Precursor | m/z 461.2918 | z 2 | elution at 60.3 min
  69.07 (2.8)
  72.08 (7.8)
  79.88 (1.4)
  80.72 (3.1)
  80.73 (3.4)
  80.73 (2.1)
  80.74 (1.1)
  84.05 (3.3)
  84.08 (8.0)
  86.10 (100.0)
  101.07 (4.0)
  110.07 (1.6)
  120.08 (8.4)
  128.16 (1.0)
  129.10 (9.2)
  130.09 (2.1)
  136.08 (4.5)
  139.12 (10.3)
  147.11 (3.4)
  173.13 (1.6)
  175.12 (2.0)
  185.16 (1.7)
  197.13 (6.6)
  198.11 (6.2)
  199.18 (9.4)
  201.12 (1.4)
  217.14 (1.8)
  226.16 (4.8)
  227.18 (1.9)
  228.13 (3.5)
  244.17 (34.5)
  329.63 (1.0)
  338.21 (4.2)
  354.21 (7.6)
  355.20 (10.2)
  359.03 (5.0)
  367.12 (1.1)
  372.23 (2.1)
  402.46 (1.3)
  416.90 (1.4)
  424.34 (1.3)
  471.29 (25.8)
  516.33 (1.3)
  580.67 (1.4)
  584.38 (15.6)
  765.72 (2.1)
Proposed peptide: (pyro)-QILIVQPK, 0.99
PTMs: cyclisation to pyroglutamate on the N-terminus | Molecular formula: C44H76N10O11 | Calculated monoisotopic mass: 920.5695 Da | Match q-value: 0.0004 | Taxon: Schistosoma mansoni
Peak labels: Imm-V = 72.08, a1 = 84.05, Imm-K-NH3 = 84.08, Imm-L/I = 86.10, Imm-Q = 101.07, y1-H2O = 129.10, y1-NH3 = 130.09, y1 = 147.11, a2 = 197.13, int IL-CO = 199.18, y2-H2O = 226.16, int IL = 227.18, int VQ = 228.13, y2 = 244.17, b3 = 338.21, y3-H2O = 354.21, y3-NH3 = 355.20, y3 = 372.23, y4 = 471.29, y5 = 584.38

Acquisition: This one is from Schistosoma mansoni. Digestion protease: trypsin.